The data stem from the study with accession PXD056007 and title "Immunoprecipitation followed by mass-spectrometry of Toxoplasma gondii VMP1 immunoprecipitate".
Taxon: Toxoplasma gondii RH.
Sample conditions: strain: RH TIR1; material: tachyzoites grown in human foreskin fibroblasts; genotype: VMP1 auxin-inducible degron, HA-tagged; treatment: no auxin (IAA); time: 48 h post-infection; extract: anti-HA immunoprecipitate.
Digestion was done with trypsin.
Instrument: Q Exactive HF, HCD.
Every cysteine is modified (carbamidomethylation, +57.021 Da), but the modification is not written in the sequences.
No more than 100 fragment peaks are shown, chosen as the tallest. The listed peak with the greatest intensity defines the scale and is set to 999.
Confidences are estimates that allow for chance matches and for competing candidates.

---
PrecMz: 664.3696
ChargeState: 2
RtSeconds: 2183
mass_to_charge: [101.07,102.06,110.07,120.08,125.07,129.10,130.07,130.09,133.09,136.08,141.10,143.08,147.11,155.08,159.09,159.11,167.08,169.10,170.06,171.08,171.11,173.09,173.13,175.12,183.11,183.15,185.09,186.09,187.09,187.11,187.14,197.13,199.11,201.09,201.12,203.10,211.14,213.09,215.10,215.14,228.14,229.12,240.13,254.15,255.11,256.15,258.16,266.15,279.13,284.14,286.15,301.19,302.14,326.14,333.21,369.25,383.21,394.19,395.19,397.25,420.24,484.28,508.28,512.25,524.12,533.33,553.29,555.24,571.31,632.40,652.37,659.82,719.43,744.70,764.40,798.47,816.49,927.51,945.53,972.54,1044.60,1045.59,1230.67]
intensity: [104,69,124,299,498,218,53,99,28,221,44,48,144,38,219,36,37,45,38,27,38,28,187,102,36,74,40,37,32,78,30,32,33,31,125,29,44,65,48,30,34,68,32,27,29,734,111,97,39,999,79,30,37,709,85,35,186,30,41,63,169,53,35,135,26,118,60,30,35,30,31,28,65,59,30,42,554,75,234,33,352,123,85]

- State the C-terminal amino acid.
  K, lysine.

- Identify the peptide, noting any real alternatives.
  {"PWVEPSVLSSVK": "99%"}

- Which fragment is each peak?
  b2 at 284.14, a2 at 256.15, y8 at 816.49, y10 at 1044.60, y9 at 945.53, imm(W) at 159.09, y1-H2O at 129.10, int LS-CO at 173.13, b3 at 383.21, y4 at 420.24, y1 at 147.11, b4 at 512.25, int LS at 201.12, y5 at 533.33, int WV-CO at 258.16, y1-NH3 at 130.09, y11 at 1230.67, y3 at 333.21, int WV at 286.15, int SV at 187.11, y9-H2O at 927.51, imm(E) at 102.06, int VE at 229.12, y7 at 719.43, int PSVL at 397.25, int PSVLS at 484.28, int SV-H2O at 169.10, y8-H2O at 798.47, int PS at 185.09, int PS-H2O at 167.08, int LS-H2O at 183.11, int SV-CO at 159.11, int PSVLSS at 571.31, y6 at 632.40

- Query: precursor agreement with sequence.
  The m/z should be 664.3665 in theory, so the error is +4.7 ppm.

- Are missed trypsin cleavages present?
  None.